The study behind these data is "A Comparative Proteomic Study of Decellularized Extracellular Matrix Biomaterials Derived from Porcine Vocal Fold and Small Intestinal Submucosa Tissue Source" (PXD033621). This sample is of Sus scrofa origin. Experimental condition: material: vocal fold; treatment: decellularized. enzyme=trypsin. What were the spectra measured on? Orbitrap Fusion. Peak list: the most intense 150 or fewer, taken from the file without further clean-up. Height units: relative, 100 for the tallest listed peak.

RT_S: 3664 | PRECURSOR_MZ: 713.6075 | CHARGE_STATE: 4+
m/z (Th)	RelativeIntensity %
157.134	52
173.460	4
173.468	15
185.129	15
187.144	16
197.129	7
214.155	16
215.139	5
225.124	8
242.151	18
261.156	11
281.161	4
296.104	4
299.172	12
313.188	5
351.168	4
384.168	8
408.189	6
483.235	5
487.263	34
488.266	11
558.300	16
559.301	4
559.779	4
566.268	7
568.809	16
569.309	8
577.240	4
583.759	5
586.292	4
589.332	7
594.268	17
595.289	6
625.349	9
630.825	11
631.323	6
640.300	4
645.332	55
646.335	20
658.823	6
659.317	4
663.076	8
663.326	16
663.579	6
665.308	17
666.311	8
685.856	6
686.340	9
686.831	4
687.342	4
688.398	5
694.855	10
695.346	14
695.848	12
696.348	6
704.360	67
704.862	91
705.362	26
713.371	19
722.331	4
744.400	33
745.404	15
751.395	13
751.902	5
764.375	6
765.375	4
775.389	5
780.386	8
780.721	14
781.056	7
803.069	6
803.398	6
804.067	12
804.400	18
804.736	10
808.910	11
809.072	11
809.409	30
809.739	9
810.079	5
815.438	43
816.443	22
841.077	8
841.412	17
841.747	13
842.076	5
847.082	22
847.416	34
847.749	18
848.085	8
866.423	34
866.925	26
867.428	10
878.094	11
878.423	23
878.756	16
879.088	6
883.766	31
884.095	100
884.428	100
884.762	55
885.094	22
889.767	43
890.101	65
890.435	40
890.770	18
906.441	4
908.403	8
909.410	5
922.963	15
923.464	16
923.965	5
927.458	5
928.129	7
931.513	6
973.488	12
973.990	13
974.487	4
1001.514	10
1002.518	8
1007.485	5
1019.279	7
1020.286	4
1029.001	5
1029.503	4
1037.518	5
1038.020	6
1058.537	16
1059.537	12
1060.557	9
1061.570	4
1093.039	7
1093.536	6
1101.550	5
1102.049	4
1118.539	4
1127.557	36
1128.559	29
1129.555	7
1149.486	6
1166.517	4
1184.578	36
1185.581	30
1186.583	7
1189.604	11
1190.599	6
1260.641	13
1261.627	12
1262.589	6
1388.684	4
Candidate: ALQEAHQQTLDDLQAEEDKVNTLNK
P(correct): 99%
Other contenders: none
Mods: none
Calculated monoisotopic mass: 2850.3995 Da
Precursor mass error: +0.5 ppm
Intensity explained: 33%
Bond coverage: 20 of 24
Source protein: Myosin heavy chain 8 (MYH8, A0A8W4FM10)
Position in protein: 995-1019
Order not shown by the fragments: D18-K19, N21-L23, N24-K25
What each peak is:
  261.156 y2
  589.332 y5
  688.398 y6
  931.513 y8
  1060.557 y9
  1189.604 y10
  1260.641 y11
  630.825 y11²⁺
  694.855 y12²⁺
  751.395 y13²⁺
  808.910 y14²⁺
  866.423 y15²⁺
  922.963 y16²⁺
  973.488 y17²⁺
  1037.518 y18²⁺
  1101.550 y19²⁺
  780.386 y20³⁺
  804.067 y21³⁺
  847.082 y22³⁺
  889.767 y23³⁺
  927.458 y24³⁺
  695.848 y24⁴⁺
  185.129 b2
  313.188 b3
  906.441 b8
  1007.485 b9
  685.856 y12-H2O²⁺
  686.340 y12-NH3²⁺
  1029.001 y18-NH3²⁺
  1093.039 y19-NH3²⁺
  157.134 a2
  631.323 y11²⁺ iso1
  751.902 y13²⁺ iso1
  780.721 y20³⁺ iso1
  781.056 y20³⁺ iso2
  804.400 y21³⁺ iso1
  804.736 y21³⁺ iso2
  847.416 y22³⁺ iso1
  847.749 y22³⁺ iso2
  848.085 y22³⁺ iso3
  866.925 y15²⁺ iso1
  867.428 y15²⁺ iso2
  890.101 y23³⁺ iso1
  890.435 y23³⁺ iso2
  890.770 y23³⁺ iso3
  923.464 y16²⁺ iso1
  923.965 y16²⁺ iso2
  973.990 y17²⁺ iso1
  974.487 y17²⁺ iso2
  1029.503 y18-NH3²⁺ iso1
  1038.020 y18²⁺ iso1
  1061.570 y9 iso1
  1093.536 y19-NH3²⁺ iso1
  1102.049 y19²⁺ iso1
  1190.599 y10 iso1